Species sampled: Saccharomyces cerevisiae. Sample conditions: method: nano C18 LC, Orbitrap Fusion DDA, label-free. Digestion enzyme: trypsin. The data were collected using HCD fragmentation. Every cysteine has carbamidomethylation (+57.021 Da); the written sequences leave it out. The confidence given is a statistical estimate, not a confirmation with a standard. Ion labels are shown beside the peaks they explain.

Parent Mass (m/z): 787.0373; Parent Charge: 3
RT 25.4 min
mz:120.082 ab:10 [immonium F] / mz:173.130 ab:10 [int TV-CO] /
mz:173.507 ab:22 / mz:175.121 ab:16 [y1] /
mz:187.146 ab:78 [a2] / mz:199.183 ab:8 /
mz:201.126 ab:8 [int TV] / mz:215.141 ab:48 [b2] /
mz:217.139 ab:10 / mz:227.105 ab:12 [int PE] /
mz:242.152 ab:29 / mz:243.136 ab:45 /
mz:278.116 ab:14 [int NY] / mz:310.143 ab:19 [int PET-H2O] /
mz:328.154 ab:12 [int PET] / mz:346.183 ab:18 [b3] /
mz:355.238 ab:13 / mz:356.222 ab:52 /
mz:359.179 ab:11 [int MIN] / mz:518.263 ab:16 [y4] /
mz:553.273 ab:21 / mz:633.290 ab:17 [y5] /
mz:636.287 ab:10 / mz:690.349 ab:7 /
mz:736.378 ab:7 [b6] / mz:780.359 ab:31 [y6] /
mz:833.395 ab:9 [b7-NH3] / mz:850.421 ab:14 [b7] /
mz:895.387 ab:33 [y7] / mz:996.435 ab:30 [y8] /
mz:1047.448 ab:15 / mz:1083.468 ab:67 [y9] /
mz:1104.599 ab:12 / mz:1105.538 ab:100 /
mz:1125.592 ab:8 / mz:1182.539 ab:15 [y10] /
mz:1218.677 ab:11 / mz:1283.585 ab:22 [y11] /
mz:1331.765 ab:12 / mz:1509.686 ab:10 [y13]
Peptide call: TIMINYNPETVSTDFDEVDR
Est. probability: 0.99
Runners-up: none close
Calculated mass: 2358.0686 Da | Order not shown by the fragments: T1-I2, I4-Y6, P8-E9, E17-D19